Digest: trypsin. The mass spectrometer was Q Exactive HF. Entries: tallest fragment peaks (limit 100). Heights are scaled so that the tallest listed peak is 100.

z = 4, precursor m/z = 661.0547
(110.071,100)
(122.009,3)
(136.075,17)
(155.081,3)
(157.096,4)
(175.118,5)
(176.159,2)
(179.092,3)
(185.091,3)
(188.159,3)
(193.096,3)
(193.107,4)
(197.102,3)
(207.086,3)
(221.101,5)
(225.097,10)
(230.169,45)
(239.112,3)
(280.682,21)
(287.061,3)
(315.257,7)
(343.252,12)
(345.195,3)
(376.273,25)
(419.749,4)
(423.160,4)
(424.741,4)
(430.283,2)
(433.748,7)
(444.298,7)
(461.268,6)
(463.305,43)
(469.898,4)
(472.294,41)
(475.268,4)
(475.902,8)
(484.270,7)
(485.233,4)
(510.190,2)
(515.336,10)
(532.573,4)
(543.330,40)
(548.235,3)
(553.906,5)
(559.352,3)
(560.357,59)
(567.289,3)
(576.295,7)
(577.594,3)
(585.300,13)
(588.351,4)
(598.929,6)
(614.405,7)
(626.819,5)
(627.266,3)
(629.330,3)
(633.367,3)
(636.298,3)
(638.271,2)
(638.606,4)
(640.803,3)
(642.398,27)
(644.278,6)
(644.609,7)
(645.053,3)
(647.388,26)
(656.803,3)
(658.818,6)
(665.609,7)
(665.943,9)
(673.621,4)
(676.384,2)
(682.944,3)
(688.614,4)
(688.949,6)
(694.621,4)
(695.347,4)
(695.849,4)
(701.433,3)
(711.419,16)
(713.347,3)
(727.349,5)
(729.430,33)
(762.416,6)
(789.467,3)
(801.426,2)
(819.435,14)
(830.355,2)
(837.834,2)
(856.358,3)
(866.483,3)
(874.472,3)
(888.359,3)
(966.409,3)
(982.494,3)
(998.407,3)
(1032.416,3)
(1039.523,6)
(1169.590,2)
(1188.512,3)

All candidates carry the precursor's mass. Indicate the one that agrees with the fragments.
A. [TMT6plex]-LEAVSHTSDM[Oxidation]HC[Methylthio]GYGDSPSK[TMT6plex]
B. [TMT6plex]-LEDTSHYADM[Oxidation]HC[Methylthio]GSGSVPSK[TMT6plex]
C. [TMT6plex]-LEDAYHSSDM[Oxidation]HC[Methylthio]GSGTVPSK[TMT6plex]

The answer is A. For the b and y ions, the match counts are 30 for A, 7 for B and 7 for C.

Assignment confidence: confident, 99%
What each peak is: immonium H = 110.071; immonium Y = 136.075; int SP-CO = 157.096; int SP = 185.091; int SH-CO = 197.102; int SH-H2O = 207.086; int HT-H2O = 221.101; int SH = 225.097; intact tag = 230.169; int HT = 239.112; y3^2+ = 280.682; int HC[Methylthio] = 287.061; a1 = 315.257; b1 = 343.252; y1 = 376.273; b6-H2O^2+ = 424.741; b6^2+ = 433.748; a2 = 444.298; y2 = 463.305; b2 = 472.294; b7-H2O^2+ = 475.268; b7^2+ = 484.270; b11^3+ = 485.233; a3 = 515.336; b3 = 543.330; b13^3+ = 553.906; y3 = 560.357; b9-H2O^2+ = 576.295; b9^2+ = 585.300; a4 = 614.405; b15^3+ = 627.266; b4 = 642.398; precursor-CH4SO^4+ = 645.053; y4 = 647.388; precursor-NH3^4+ = 656.803; b10^2+ = 658.818; b16^3+ = 665.609; b16^3+ isotope = 665.943; b17^3+ = 694.621; a5 = 701.433; b5-H2O = 711.419; b11^2+ = 727.349; b5 = 729.430; y5 = 762.416; y6-H2O = 801.426; y6 = 819.435; b13^2+ = 830.355; y13^2+ = 837.834; y14-CH4SO^2+ = 856.358; b6 = 866.483; y14^2+ = 888.359; y7 = 982.494; b17-H2O^2+ = 1032.416; y8 = 1039.523; b9 = 1169.590; y9 = 1188.512